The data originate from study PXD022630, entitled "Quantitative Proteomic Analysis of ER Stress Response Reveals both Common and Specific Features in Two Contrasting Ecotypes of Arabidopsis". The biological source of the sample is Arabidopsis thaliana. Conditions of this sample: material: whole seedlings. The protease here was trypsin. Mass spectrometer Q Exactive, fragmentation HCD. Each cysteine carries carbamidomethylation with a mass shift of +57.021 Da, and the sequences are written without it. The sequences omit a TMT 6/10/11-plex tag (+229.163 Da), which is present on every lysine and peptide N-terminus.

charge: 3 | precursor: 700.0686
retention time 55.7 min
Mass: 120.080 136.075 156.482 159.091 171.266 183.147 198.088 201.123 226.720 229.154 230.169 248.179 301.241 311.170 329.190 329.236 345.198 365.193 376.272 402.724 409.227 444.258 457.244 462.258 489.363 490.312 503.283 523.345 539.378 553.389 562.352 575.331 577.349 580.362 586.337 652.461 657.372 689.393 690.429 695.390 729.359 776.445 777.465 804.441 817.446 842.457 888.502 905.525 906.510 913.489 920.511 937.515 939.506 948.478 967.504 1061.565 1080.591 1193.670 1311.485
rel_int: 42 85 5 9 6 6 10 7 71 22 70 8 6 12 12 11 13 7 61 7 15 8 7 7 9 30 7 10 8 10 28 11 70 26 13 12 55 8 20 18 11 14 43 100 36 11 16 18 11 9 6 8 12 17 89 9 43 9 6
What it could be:
1. VQEAFYIIQSLSNK (confidence 0.99)
PTMs: only the fixed ones
Molecular formula: C91[13C]8H158N20[15N]2O27
Calculated mass: 2097.1876 Da
Precursor mass error: -1.7 ppm
Matched intensity: 63%
Bonds covered: 12 of 13
Order not shown by the fragments: Q2-E3
Ions assigned: 376.272 = y1 | 490.312 = y2 | 577.349 = y3 | 690.429 = y4 | 777.465 = y5 | 905.525 = y6 | 329.236 = b1 | 586.337 = b3 | 657.372 = b4 | 804.441 = b5 | 967.504 = b6 | 1080.591 = b7 | 1193.670 = b8 | 888.502 = y6-NH3 | 444.258 = y6-H2O++ | 301.241 = a1 | 776.445 = a5 | 939.506 = a6 | 201.123 = internal SL | 120.080 = imm. F | 136.075 = imm. Y | 230.169 = whole tag